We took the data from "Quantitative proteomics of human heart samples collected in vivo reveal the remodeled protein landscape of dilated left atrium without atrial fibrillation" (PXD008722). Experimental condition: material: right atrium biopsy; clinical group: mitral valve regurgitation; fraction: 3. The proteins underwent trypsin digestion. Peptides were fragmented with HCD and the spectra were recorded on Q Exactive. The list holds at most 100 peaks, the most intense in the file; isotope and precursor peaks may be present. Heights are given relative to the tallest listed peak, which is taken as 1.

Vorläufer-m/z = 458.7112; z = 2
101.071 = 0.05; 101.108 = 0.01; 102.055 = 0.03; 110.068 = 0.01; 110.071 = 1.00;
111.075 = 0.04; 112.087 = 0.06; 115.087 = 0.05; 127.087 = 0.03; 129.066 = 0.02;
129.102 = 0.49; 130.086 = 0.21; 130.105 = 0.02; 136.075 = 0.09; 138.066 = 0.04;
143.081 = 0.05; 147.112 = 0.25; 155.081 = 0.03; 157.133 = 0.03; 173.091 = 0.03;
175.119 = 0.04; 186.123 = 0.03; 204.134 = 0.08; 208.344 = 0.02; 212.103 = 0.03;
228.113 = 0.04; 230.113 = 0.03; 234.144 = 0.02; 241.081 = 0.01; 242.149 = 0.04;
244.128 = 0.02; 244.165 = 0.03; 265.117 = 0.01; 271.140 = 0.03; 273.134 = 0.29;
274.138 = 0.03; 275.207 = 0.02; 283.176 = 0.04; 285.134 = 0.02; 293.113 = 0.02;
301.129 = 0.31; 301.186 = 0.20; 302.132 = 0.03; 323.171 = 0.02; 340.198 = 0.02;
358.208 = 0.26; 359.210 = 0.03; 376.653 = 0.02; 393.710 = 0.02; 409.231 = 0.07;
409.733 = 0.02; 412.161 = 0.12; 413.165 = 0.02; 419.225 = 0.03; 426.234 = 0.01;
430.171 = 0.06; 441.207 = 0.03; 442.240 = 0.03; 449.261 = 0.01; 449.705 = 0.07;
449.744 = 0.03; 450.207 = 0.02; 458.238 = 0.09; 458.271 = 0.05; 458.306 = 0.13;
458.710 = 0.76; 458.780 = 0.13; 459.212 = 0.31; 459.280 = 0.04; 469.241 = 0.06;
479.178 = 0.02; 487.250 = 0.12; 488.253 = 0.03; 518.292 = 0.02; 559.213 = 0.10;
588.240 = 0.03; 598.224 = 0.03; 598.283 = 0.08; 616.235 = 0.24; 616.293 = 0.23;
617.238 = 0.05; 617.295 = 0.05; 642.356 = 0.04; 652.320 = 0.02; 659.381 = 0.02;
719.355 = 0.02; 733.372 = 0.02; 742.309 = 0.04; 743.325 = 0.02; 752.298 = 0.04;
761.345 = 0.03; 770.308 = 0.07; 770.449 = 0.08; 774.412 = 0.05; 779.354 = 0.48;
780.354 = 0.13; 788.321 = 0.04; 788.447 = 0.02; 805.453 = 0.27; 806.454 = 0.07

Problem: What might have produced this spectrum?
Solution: [+42.0106]-NC[+57.0215]LEGPGK, 95%

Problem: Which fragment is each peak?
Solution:
101.11 → Imm-K
102.06 → Imm-E
129.07 → a1
129.10 → y1-H2O
130.09 → y1-NH3
130.11 → y1-H2O 13C
147.11 → y1
186.12 → y2-H2O
204.13 → y2
212.10 → int GPG
244.13 → y5²⁺
283.18 → y3-H2O
301.19 → y3
340.20 → y4-H2O
358.21 → y4
359.21 → y4 13C
412.16 → b3-H2O
413.17 → b3-H2O 13C
430.17 → b3
449.71 → prec-H2O²⁺
450.21 → prec-H2O²⁺ 13C
458.71 → prec²⁺
459.21 → prec²⁺ 13C
469.24 → y5-H2O
487.25 → y5
488.25 → y5 13C
559.21 → b4
588.24 → a5
598.22 → b5-H2O
616.24 → b5
617.24 → b5 13C
752.30 → b7-H2O
770.31 → b7

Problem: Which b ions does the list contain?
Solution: b3, b4, b5 and b7.

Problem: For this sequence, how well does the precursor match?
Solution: Using the theoretical m/z of 458.7133, one obtains an error of -4.5 ppm.